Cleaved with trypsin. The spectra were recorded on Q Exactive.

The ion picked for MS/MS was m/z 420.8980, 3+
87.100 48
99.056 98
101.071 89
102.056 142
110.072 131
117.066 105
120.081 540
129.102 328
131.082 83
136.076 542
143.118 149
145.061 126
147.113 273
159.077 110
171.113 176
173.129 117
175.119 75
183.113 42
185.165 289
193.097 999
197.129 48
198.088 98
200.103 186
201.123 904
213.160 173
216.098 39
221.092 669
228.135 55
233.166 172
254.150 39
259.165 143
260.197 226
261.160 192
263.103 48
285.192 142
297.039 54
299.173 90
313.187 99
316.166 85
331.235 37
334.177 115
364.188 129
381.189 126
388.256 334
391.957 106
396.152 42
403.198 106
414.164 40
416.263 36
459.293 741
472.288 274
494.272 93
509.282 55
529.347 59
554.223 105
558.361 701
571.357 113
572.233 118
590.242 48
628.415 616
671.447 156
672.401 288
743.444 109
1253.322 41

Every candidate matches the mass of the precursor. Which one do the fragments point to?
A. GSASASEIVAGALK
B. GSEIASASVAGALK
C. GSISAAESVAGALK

Candidate A. Matches (b and y ions) = 10 for A, 7 for B and 7 for C.

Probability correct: 99%
Interpreted peaks: 147.113 y1 +K, 260.197 y2 +L, 331.235 y3 +A, 388.256 y4 +G, 459.293 y5 +A, 558.361 y6 +V, 671.447 y7 +I, 145.061 b2 +GS, 216.098 b3 +A, 590.242 b7, 129.102 y1-18, 198.088 b3-18, 572.233 b7-18, 117.066 a2, 200.103 int(AGA), 228.135 int(VAG), 299.173 int(VAGA), 313.187 int(AGAL), 102.056 immonium E